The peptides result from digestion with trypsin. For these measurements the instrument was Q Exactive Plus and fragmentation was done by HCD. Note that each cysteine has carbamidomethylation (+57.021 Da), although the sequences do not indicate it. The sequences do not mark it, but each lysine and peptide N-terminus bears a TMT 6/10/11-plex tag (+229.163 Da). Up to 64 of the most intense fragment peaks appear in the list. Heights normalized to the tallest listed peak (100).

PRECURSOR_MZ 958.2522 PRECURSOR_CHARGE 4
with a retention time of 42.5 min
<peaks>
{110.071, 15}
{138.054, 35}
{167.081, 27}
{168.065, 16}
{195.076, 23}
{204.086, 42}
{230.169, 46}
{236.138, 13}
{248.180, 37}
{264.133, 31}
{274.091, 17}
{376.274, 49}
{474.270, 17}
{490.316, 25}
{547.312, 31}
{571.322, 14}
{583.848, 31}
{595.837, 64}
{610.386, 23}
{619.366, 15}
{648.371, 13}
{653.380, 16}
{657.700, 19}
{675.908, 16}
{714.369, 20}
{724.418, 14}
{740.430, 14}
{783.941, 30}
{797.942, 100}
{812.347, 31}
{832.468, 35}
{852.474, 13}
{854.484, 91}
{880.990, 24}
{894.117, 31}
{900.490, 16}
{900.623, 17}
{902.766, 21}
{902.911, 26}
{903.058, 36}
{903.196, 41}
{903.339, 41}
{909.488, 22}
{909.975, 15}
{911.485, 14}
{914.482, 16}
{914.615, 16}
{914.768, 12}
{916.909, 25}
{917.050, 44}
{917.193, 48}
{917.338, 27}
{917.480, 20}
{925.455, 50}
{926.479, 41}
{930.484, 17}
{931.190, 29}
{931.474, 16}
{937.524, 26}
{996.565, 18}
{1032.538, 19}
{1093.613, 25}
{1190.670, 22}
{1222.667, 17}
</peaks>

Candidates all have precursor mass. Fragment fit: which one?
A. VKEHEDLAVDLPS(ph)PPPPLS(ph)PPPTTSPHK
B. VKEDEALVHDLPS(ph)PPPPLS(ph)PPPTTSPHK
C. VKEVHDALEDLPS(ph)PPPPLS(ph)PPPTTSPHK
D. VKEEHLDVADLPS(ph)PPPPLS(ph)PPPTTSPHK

It's C: VKEVHDALEDLPS(ph)PPPPLS(ph)PPPTTSPHK. The b and y ions that match come to 10 for A, 10 for B, 13 for C and 10 for D.

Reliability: high, 99%
Assignments:
* 376.274 = y1+
* 610.386 = y3+
* 996.565 = y7+
* 1093.613 = y8+
* 547.312 = y8++
* 1190.670 = y9+
* 595.837 = y9++
* 583.848 = b6++
* 619.366 = b7++
* 675.908 = b8++
* 740.430 = b9++
* 797.942 = b10++
* 854.484 = b11++
* 783.941 = y13-H3PO4++
* 832.468 = y14-H3PO4++
* 880.990 = y15-H3PO4++
* 937.524 = b13-H3PO4++
* 110.071 = immonium H
* 230.169 = tag ion